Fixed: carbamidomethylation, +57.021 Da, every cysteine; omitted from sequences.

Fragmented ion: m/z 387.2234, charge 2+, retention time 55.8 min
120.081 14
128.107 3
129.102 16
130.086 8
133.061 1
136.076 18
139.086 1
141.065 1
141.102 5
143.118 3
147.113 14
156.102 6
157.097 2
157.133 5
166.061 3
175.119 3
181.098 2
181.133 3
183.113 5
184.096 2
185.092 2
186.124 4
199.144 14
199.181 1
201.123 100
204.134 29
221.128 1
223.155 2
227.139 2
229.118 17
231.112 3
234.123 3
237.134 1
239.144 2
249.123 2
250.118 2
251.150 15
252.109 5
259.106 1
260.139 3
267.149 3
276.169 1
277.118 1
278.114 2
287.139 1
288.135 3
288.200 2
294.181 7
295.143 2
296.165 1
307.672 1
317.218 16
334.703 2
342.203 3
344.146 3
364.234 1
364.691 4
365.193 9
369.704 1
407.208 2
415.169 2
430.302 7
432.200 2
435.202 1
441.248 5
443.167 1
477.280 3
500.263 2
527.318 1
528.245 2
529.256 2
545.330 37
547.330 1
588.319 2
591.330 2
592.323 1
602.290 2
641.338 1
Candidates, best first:
1. DLDILGK 98%
PTMs: none | Theoretical neutral mass: 772.4331 Da | Specificity: one end was not made by the enzyme | Stretches of unproven order: D1-L2
Labelled peaks: y1-18 = 129.102; y1-17 = 130.086; y1 = 147.113; y2-18 = 186.124; a2 = 201.123; y2 = 204.134; b2 = 229.118; y3 = 317.218; LDI internal = 342.203; b3 = 344.146; y4 = 430.302; y5-18 = 527.318; y5 = 545.330

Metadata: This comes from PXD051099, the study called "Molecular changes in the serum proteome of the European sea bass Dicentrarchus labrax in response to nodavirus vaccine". In terms of species, the sample is from Dicentrarchus labrax. Experimental condition: material: blood serum. Protein digestion was performed with trypsin. The instrument used was Orbitrap Exploris 480.